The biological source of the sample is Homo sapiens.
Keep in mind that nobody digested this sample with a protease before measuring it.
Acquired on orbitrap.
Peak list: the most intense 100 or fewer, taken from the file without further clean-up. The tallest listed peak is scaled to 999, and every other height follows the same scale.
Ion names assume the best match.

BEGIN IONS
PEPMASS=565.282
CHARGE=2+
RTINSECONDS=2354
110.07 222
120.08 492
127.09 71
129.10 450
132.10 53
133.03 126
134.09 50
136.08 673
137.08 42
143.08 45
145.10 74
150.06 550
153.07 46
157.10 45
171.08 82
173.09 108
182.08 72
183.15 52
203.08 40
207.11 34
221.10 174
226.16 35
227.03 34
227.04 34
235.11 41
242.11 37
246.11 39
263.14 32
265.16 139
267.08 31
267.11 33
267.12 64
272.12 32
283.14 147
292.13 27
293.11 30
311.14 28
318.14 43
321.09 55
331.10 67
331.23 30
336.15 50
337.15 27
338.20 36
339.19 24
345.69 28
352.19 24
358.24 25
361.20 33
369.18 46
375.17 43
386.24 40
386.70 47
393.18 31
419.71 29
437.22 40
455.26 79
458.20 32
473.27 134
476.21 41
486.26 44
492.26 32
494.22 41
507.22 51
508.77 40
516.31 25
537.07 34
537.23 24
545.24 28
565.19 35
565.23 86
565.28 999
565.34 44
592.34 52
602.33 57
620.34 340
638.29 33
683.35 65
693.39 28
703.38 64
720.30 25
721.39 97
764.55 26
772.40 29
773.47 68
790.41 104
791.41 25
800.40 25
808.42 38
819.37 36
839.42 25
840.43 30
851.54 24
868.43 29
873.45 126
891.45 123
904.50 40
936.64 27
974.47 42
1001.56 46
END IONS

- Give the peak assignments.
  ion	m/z
immonium F	120.08
y1	150.06
y2	221.10
int SAS	246.11
int SFT-H2O	318.14
int SFT	336.15
b7-H2O++	352.19
a4	358.24
b7++	361.20
b4	386.24
int SASF	393.18
b5-H2O	455.26
b5	473.27
p++	565.28
a6	592.34
b6-H2O	602.33
b6	620.34
a7	693.39
b7-H2O	703.38
b7	721.39
b8-H2O	790.41
b8-H2O 13C	791.41
b8	808.42
b9-H2O	891.45

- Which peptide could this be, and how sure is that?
  KVSASFTSTAM
Estimated confidence: confident, 99%
Close rivals: none

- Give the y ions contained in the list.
  y1 and y2.